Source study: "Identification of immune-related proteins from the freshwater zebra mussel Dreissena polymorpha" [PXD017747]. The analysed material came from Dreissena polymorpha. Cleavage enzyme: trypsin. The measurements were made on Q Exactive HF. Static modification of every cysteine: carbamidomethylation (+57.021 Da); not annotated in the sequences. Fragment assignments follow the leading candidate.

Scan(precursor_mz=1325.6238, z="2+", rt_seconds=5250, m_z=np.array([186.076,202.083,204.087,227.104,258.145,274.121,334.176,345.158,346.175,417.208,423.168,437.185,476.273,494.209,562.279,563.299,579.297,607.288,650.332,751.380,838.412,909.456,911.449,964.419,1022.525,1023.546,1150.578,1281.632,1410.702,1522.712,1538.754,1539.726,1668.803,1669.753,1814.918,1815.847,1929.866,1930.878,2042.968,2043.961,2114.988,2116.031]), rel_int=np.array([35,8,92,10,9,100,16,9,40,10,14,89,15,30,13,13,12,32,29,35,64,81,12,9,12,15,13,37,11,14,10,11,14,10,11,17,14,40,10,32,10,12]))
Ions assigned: 476.273 = y(4) | 563.299 = y(5) +S | 650.332 = y(6) +S | 751.380 = y(7) +T | 838.412 = y(8) +S | 909.456 = y(9) +A | 1022.525 = y(10) +I | 1150.578 = y(11) +Q | 1281.632 = y(12) +M | 1410.702 = y(13) +E | 1539.726 = y(14) +Q(deam) | 1815.847 = y(16) +FE | 1930.878 = y(17) +D | 2043.961 = y(18) +L | 2114.988 = y(19) +A | 274.121 = b(2) +LC | 437.185 = b(3) +Y | 607.288 = b(5) +VA | 258.145 = y(2)-H2O | 1522.712 = y(14)-NH3 | 579.297 = a(5) | 334.176 = int. YVA | 423.168 = int. CYV | 494.209 = int. CYVA
Proposed peptide: LCYVALDFEQ(deam)EMQIASTSSSLEK (0.60); or LCYVALDFEQEMQIASTSSSLEK via the M+1 peak (0.30)
A deamidated peptide is hard to tell from a heavier isotope of the unmodified one.
Protein match: Actin (DPMN_090958, A0A9D4QYS5) | Location: 217-239